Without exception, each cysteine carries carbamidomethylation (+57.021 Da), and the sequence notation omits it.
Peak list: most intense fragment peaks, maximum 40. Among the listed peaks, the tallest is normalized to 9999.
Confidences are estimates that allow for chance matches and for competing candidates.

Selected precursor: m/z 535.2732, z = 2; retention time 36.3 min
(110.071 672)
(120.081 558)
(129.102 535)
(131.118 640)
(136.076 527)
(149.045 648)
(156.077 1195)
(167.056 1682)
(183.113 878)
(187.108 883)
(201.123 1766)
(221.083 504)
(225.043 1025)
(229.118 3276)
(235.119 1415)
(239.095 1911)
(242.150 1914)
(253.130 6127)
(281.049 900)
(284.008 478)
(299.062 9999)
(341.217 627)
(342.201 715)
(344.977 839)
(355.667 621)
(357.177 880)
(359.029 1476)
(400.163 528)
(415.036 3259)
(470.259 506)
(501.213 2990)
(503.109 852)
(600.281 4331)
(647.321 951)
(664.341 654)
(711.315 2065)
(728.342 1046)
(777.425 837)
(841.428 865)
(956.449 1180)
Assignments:
  253.130 y2
  600.281 y5
  229.118 b2
  501.213 y4
  711.315 y6-NH3
  242.150 int. LQ
  201.123 a2
  235.119 y2-H2O
  156.077 y1
  956.449 y8
  728.342 y6
  357.177 int. DLQ
  841.428 y7
  777.425 y7-CH4SO
  342.201 b3
  110.071 imm H
  664.341 y6-CH4SO
  341.217 int. LQV
  355.667 y6-H2O²⁺
  400.163 y3
  470.259 b4
Ranking:
#1 IDLQVTM[Oxidation]PH, firm
Modifications: oxidation on M7
Formula: C46H76N12O15S
Theoretical neutral mass: 1068.5274 Da
Error: +4.2 ppm
Intensity explained: 55%
Cleavages seen: 8 of 8
Protein match: RWD domain-containing protein 2A (RWDD2A, Q9UIY3)
Protein's organism: Homo sapiens
Observed mass: 1068.532 Da

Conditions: The sample originates from Homo sapiens. Fragmented using HCD.